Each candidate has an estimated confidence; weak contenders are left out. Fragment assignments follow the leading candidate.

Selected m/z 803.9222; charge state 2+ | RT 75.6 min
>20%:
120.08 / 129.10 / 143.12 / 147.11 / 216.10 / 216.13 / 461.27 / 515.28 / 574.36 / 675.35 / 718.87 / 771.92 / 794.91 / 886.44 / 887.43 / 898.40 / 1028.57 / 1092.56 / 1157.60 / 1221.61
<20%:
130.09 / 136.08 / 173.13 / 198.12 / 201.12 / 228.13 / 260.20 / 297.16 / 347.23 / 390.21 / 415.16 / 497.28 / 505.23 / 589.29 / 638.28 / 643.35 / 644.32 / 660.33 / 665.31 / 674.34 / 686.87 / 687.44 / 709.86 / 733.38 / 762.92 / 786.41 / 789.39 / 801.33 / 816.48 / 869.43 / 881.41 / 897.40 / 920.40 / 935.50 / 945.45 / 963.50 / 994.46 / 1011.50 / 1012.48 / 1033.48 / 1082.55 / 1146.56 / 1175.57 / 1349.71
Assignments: 147.11 (y1 +K), 260.20 (y2 +L), 347.23 (y3 +S), 461.27 (y4 +N), 574.36 (y5 +L), 687.44 (y6 +I), 816.48 (y7 +E), 963.50 (y8 +M[Oxidation]), 1092.56 (y9 +E), 1221.61 (y10 +E), 1349.71 (y11 +K), 675.35 (y11(2+)), 718.87 (y12(2+) +S), 515.28 (b5), 644.32 (b6 +E), 920.40 (b8 +M[Oxidation]E), 1033.48 (b9 +I), 1146.56 (b10 +L), 129.10 (y1-H2O), 130.09 (y1-NH3), 1028.57 (y9-CH4SO), 1157.60 (y10-CH4SO), 643.35 (y11-CH4SO(2+)), 686.87 (y12-CH4SO(2+)), 709.86 (y12-H2O(2+)), 497.28 (b5-H2O), 665.31 (b12-H2O(2+)), 143.12 (a2), 771.92 (parent-CH4SO(2+)), 794.91 (parent-H2O(2+))
Best match: GLSKEEM[Oxidation]EILNSLK (prob. 99%)
Modified residues: oxidation on M7; Molecular formula: C68H119N17O25S; Error: +0.9 ppm; Intensity explained: 56%; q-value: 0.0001; Precursor neutral mass: 1605.830 Da; Order not fixed by the main ion series: G1-L2

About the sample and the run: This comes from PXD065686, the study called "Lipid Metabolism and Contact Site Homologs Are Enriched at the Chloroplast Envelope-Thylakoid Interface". Sample from Lathyrus oleraceus. Conditions of this sample: material: chloroplast membrane fraction; extract: sucrose gradient membrane fraction, in-gel tryptic digest. Digestion protease: trypsin. Recorded on Orbitrap Eclipse.